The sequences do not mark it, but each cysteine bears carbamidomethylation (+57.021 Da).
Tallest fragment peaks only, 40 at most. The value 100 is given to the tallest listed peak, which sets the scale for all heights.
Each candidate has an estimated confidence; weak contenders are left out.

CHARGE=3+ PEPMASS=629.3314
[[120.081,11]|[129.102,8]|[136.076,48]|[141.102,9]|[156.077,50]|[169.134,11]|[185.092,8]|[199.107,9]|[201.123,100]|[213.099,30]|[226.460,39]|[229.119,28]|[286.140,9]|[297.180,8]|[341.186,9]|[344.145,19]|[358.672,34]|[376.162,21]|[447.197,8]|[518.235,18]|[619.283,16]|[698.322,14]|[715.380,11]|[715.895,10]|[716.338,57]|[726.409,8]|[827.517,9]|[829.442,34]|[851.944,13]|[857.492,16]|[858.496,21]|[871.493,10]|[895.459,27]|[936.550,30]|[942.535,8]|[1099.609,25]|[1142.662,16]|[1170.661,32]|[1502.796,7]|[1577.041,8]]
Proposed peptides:
1) DLDLLRPIYAPTAAYGH, 0.99
Formula: C87H132N22O25 | Monoisotopic mass: 1884.9734 Da | Precursor error: -0.5 ppm | Cleavages seen: 13 of 16 | Termini: one end was not made by the enzyme
Explained peaks: y1+ 156.077, y2+ 213.099, y3+ 376.162, y4+ 447.197, y5+ 518.235, y6+ 619.283, y7+ 716.338, y7++ 358.672, y13++ 715.380, y15++ 829.442, b2+ 229.119, b3+ 344.145, b6+ 726.409, b8+ 936.550, b9+ 1099.609, b10+ 1170.661, y7-H2O+ 698.322, a2+ 201.123, a10+ 1142.662, internal PT 199.107, Imm-Y 136.076

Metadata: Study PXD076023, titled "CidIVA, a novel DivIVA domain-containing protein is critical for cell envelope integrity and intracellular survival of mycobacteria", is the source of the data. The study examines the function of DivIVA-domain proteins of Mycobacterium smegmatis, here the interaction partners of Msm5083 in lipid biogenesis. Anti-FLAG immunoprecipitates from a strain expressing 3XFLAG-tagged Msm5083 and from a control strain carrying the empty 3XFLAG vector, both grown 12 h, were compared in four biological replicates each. Sample details: organism: Mycobacterium smegmatis; material: cell lysate immunoprecipitate; treatment: anti-FLAG pull-down; time: 12 h growth. Digestion of the proteins employed trypsin. Tandem mass spectra were obtained on orbitrap by means of HCD fragmentation.